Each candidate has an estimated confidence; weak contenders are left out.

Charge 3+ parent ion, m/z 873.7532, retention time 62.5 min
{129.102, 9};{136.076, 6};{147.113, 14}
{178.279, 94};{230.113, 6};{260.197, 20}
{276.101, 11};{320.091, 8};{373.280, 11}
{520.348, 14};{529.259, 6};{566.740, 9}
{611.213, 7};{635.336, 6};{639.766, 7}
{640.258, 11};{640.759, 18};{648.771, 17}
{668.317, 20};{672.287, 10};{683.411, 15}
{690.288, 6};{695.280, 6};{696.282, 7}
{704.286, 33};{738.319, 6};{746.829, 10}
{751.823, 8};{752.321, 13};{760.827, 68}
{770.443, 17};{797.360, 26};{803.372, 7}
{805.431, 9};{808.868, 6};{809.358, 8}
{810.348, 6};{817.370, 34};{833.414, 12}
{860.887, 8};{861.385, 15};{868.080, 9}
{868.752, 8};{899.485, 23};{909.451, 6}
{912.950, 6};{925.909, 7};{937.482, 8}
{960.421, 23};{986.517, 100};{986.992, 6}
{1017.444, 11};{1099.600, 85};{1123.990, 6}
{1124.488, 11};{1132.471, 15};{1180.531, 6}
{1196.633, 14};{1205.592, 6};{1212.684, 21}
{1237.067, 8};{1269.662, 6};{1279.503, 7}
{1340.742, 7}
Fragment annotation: 129.102 -> y1-H2O | 136.076 -> imm(Y) | 147.113 -> y1 | 260.197 -> y2 | 276.101 -> int(M(+15.99)Q) | 320.091 -> int(GDM(+15.99)) | 373.280 -> y3 | 520.348 -> y4 | 566.740 -> b10++ | 640.258 -> b11++ | 668.317 -> b6 | 683.411 -> y5 | 695.280 -> b12-H2O++ | 704.286 -> b12++ | 751.823 -> b13-H2O++ | 752.321 -> b13-NH3++ | 760.827 -> b13++ | 770.443 -> y6 | 797.360 -> b7 | 817.370 -> b14++ | 860.887 -> b15++ | 861.385 -> b15++ isotope | 868.080 -> precursor-NH3+++ | 899.485 -> y7 | 960.421 -> b8 | 986.517 -> y8 | 1017.444 -> b9 | 1099.600 -> y9 | 1123.990 -> b19++ | 1124.488 -> b19++ isotope | 1132.471 -> b10 | 1180.531 -> b20++ | 1212.684 -> y10 | 1237.067 -> b21++ | 1279.503 -> b11 | 1340.742 -> y11
ID: M(+15.99)VHNGIEYGDM(+15.99)QLISESYFILK - secure, 99%
Theoretical neutral mass: 2618.2397 Da; Mass error: -0.7 ppm; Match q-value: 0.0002; From protein: 6-phosphogluconate dehydrogenase, NADP(+)-dependent, decarboxylating (gndA, P80859); Residues: 183-204; Residues whose order the peaks leave open: M1-I6

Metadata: This one is from Bacillus subtilis subsp. subtilis str. 168. Recorded for this sample: strain: 168; material: cells, soluble proteome; treatment: in-cell crosslinking with DSSO; extract: crosslinked peptides enriched by cation exchange and size exclusion chromatography. Peptides were generated by digestion with trypsin. Mass spectrometer used: Orbitrap Fusion Lumos.